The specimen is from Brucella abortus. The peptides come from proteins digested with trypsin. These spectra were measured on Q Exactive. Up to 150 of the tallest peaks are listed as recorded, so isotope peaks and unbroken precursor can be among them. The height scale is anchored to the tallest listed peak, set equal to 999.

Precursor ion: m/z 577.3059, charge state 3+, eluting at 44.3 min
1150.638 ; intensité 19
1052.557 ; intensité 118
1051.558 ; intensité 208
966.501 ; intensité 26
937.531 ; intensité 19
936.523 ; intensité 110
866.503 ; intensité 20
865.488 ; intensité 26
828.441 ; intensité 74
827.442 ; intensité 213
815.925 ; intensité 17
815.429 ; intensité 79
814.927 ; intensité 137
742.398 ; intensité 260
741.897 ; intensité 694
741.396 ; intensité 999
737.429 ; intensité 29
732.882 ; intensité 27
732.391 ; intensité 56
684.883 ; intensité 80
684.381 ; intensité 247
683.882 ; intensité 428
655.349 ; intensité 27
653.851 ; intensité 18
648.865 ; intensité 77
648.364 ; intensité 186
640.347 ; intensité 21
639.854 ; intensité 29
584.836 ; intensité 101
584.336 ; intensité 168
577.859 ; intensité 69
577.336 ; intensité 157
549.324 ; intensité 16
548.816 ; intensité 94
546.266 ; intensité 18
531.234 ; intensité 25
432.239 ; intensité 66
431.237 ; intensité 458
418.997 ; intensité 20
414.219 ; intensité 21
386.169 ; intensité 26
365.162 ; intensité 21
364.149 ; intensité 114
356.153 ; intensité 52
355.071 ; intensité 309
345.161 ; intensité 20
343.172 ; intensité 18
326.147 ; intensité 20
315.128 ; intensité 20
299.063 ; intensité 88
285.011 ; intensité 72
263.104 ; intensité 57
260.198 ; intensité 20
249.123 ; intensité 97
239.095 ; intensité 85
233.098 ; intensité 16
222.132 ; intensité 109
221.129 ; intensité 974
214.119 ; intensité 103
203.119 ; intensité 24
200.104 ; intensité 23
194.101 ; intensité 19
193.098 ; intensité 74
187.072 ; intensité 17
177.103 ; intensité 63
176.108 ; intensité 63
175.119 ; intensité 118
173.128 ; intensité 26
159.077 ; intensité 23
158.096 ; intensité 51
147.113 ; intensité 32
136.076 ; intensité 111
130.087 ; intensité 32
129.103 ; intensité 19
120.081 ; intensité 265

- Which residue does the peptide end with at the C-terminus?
  Arginine, symbol R.

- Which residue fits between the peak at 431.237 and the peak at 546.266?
  Gap: 115.029 | Match: aspartate (D) | Residue mass: 115.027

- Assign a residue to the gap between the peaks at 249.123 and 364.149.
  The gap equals 115.026 and corresponds to aspartate (D), which has a residue mass of 115.027.

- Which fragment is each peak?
  m/z 120.081: Imm-F
m/z 158.096: y1-17
m/z 159.077: DA-28 internal
m/z 175.119: y1
m/z 187.072: DA internal
m/z 200.104: AQ internal
m/z 221.129: a2
m/z 222.132: a2 13C
m/z 249.123: b2
m/z 263.104: FD internal
m/z 315.128: DAQ internal
m/z 343.172: y3-17
m/z 364.149: b3
m/z 386.169: DAQA internal
m/z 414.219: y8^2
m/z 431.237: y4
m/z 432.239: y4 13C
m/z 546.266: y5
m/z 548.816: y10^2
m/z 584.336: y11^2
m/z 584.836: y11^2 13C
m/z 639.854: y12-17^2
m/z 648.364: y12^2
m/z 648.865: y12^2 13C
m/z 683.882: y13^2
m/z 684.381: y13^2 13C
m/z 684.883: y13^2 13C2
m/z 732.391: y14-18^2
m/z 732.882: y14-17^2
m/z 741.396: y14^2
m/z 741.897: y14^2 13C
m/z 742.398: y14^2 13C2
m/z 814.927: y15^2
m/z 815.429: y15^2 13C
m/z 815.925: y15^2 13C2
m/z 827.442: y8
m/z 828.441: y8 13C
m/z 966.501: y9-17
m/z 1150.638: y11-17

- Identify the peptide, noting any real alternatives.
  TFDAQAIRPALDAGQR
ID confidence: 0.99

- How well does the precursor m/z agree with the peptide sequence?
  That is an error of +3.0 ppm, since the calculated m/z is 577.3042.

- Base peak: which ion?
  You are looking at y14^2 at m/z 741.396, which corresponds to the last 14 residues (DAQAIRPALDAGQR), charge 2+.

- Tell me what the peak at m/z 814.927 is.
  m/z 814.927 is y15^2: the last 15 residues (FDAQAIRPALDAGQR), charge 2+.

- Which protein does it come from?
  Pyridoxal phosphate homeostasis protein (BruAb1_1788, Q57B79), residues 37 to 52.